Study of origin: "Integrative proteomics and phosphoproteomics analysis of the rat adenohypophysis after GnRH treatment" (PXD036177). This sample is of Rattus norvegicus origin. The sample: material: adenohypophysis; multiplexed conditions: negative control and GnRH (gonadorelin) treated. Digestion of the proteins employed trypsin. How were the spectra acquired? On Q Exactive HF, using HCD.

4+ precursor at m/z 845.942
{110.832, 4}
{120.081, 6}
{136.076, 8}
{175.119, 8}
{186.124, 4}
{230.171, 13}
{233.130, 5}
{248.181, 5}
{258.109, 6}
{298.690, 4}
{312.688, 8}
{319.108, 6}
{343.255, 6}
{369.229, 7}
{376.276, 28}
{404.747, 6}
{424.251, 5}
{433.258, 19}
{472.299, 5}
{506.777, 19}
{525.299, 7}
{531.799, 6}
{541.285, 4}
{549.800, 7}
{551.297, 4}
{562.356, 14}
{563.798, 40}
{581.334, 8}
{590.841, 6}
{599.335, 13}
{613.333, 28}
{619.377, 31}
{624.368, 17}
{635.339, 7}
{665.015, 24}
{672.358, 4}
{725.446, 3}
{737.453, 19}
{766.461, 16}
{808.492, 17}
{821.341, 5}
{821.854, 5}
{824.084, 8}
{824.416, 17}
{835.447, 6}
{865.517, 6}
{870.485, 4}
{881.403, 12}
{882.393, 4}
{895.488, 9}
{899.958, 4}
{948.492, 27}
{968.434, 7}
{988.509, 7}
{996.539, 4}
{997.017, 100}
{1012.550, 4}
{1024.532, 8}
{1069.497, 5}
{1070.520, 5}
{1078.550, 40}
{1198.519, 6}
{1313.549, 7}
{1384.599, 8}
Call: (tmt)-GHTVLAGM(ox)NVYPPEFENIK(tmt)EEYNVR
ID confidence: 0.99
Calculated monoisotopic mass: 3379.7277 Da
Explained intensity: 60%
Cleavages seen: 15 of 24
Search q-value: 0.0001
Taxon: Rattus norvegicus
Measured neutral mass: 3379.739 Da
Fragment assignments: 175.119 is y1 +R | 551.297 is y4 +YNV | 835.447 is y11(2+) | 899.958 is y12(2+) +E | 948.492 is y13(2+) +P | 997.017 is y14(2+) +P | 665.015 is y14(3+) | 1078.550 is y15(2+) +Y | 424.251 is b2 +(tmt)-GH | 525.299 is b3 +T | 624.368 is b4 +V | 312.688 is b4(2+) | 737.453 is b5 +L | 369.229 is b5(2+) | 808.492 is b6 +A | 404.747 is b6(2+) | 865.517 is b7 +G | 433.258 is b7(2+) | 1012.550 is b8 +M(ox) | 506.777 is b8(2+) | 563.798 is b9(2+) +N | 613.333 is b10(2+) +V | 988.509 is y14-NH3(2+) | 319.108 is internal GM(ox)N | 120.081 is immonium F | 136.076 is immonium Y | 230.171 is intact tag